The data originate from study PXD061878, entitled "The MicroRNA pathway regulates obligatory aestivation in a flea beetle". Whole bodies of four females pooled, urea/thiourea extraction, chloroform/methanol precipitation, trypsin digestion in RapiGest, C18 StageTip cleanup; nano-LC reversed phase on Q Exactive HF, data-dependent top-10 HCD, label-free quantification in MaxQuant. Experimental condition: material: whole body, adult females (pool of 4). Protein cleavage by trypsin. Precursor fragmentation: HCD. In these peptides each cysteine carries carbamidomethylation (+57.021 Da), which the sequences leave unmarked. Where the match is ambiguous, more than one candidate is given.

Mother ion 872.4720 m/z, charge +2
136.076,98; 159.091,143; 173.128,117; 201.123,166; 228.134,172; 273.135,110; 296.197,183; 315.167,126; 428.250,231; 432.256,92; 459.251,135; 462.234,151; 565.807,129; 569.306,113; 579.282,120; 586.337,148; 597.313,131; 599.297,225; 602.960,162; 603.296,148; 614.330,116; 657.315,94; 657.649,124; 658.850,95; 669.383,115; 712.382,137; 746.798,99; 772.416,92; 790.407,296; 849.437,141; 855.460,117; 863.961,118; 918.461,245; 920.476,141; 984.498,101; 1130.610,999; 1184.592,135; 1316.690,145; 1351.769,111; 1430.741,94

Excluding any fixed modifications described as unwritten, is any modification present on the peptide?
No, there is none to report.

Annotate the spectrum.
y(3) +WEK = 462.234 | y(4) +H = 599.297 | y(5) +L = 712.382 | y(6) +H = 849.437 | y(7) +A = 920.476 | y(9) +PI = 1130.610 | y(9)^2+ = 565.807 | y(10) +W = 1316.690 | y(10)^2+ = 658.850 | y(11) +N = 1430.741 | y(12)^2+ +L = 772.416 | b(2) +LS = 201.123 | b(4) +LN = 428.250 | b(5) +W = 614.330 | b(3)-H2O = 296.197 | b(13)-H2O^2+ = 790.407 | a(2) = 173.128 | a(5) = 586.337 | p-NH3^2+ = 863.961 | internal LN = 228.134 | internal SLN = 315.167 | internal PIAHLH = 669.383 | W immonium = 159.091

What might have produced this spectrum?
LSLNWPIAHLHWEK
Posterior probability: 99%

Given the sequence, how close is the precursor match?
Expected m/z 872.4701; deviation +2.2 ppm.